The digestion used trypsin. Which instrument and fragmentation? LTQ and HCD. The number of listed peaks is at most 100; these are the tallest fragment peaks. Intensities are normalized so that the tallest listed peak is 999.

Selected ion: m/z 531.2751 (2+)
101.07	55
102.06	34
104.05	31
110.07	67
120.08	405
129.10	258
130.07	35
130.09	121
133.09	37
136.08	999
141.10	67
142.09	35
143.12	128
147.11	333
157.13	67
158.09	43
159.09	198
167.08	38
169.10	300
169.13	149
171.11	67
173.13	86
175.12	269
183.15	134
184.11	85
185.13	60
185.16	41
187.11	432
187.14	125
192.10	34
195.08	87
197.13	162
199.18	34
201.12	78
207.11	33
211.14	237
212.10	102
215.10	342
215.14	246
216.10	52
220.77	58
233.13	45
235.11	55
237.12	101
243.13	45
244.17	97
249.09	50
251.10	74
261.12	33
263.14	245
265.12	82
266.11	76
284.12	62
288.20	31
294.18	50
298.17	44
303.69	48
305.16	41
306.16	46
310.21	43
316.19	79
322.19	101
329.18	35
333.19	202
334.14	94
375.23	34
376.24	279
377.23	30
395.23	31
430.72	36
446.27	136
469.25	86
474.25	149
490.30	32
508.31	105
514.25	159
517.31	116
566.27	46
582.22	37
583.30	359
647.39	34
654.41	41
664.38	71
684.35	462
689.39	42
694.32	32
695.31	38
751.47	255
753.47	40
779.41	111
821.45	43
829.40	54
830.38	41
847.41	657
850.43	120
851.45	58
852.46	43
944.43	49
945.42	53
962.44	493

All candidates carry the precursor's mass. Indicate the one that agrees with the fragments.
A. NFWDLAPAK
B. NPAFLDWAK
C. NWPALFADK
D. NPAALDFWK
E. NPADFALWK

Option E, NPADFALWK. The b and y ion matches total 2 for A, 5 for B, 2 for C, 6 for D and 8 for E.

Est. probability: 99%
Peak labels: [(120.08, "Imm-F"), (129.10, "y1-18"), (130.09, "y1-17"), (147.11, "y1"), (159.09, "Imm-W"), (184.11, "a2"), (195.08, "b2-17"), (212.10, "b2"), (266.11, "b3-17"), (333.19, "y2"), (446.27, "y3"), (474.25, "y8^2+"), (517.31, "y4"), (664.38, "y5"), (779.41, "y6")]
Likely co-fragmented peptide: VDYTNFFR (2+, m/z 531.25): y1 175.12, b2 215.10, y2 322.19, y3 469.25, y4 583.30, y5 684.35, y6 847.41, y7 962.44